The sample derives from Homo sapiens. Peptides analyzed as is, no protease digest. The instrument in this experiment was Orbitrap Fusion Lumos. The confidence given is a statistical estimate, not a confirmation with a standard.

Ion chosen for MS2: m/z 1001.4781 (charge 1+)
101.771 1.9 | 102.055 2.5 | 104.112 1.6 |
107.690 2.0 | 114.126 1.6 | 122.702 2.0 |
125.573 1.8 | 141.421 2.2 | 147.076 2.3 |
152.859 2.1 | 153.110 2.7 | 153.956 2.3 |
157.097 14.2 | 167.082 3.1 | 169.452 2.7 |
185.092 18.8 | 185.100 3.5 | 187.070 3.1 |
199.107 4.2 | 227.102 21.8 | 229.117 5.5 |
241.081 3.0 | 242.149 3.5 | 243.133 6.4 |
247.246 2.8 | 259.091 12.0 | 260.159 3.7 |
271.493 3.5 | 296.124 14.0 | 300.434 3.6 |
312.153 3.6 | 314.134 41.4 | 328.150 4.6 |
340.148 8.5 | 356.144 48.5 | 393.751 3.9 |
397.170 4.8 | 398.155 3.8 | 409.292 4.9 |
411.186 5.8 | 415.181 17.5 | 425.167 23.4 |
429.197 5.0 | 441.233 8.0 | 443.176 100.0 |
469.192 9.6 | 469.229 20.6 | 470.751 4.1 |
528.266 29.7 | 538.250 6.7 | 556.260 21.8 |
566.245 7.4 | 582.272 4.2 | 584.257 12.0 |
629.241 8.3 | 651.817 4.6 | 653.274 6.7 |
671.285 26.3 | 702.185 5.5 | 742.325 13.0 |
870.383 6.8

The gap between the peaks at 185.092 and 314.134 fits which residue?
Gap of 129.042 observed, consistent with residue mass 129.043 for glutamate (E).

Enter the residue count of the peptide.
A total of 9 residues.

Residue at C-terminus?
Leucine or isoleucine, symbol L/I.

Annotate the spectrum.
102.055	immonium E
157.097	a2
185.092	b2
187.070	internal DA
199.107	internal PE-CO
227.102	internal PE
229.117	internal ID
241.081	internal EE-H2O
242.149	y2-H2O
243.133	internal EI
259.091	internal EE
260.159	y2
314.134	b3
356.144	internal PEE
415.181	a4
425.167	b4-H2O
429.197	y4-NH3
443.176	b4
469.229	internal PEEI
528.266	a5
538.250	b5-H2O
556.260	b5
584.257	internal PEEID
653.274	b6-H2O
671.285	b6
742.325	b7
870.383	b8

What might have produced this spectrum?
SPEEIDAQL
ID confidence: very high, 99%

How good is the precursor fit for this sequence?
Error -0.5 ppm vs. calculated m/z 1001.4786.

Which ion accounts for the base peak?
That peak, m/z 443.176, is b4: the first 4 residues (SPEE), charge 1+.